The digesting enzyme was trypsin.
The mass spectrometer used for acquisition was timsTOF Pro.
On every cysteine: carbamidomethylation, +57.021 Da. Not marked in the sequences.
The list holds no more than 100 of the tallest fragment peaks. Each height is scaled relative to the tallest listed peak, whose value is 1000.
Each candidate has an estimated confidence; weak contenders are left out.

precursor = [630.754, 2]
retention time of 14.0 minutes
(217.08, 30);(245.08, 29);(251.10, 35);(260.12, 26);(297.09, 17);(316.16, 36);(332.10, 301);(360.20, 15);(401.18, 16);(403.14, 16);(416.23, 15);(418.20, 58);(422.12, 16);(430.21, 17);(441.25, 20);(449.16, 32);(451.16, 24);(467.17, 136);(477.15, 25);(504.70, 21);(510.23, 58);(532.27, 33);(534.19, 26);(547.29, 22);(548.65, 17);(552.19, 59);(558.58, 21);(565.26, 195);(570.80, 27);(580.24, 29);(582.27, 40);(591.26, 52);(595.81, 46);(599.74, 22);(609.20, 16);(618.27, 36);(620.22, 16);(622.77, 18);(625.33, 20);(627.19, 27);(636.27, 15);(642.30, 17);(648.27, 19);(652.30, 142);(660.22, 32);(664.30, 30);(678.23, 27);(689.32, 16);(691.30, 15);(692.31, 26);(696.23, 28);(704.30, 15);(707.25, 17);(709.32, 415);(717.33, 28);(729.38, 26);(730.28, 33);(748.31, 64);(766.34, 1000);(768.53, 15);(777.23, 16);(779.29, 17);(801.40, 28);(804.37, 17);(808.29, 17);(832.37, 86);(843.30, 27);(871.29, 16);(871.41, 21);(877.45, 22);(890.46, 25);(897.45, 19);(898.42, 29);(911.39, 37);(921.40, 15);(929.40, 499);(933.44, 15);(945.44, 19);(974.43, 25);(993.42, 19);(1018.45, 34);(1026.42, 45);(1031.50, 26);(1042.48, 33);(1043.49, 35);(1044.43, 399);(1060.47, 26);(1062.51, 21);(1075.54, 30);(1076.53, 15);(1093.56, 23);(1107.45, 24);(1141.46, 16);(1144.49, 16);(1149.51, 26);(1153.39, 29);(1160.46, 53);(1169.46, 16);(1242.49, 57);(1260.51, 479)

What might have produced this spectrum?
TDDYGGSFENR
Estimated confidence: high

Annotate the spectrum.
b2+ at 217.08, b3+ at 332.10, y3-NH3+ at 401.18, y3+ at 418.20, b4-H2O+ at 477.15, b5+ at 552.19, y4+ at 565.26, y10++ at 580.24, b6+ at 609.20, y5+ at 652.30, b7-H2O+ at 678.23, y6-H2O+ at 691.30, b7+ at 696.23, y6+ at 709.32, y7+ at 766.34, b8+ at 843.30, y8-H2O+ at 911.39, y8+ at 929.40, y9-H2O+ at 1026.42, y9+ at 1044.43

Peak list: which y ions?
y3, y4, y5, y6, y7, y8, y9 and y10.

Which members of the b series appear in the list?
b2, b3, b5, b6, b7 and b8.

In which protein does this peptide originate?
NADH:flavin oxidoreductase/NADH oxidase N-terminal domain-containing protein (PDIGIT_LOCUS5106, A0A9W4XHQ8), residues 250 to 260.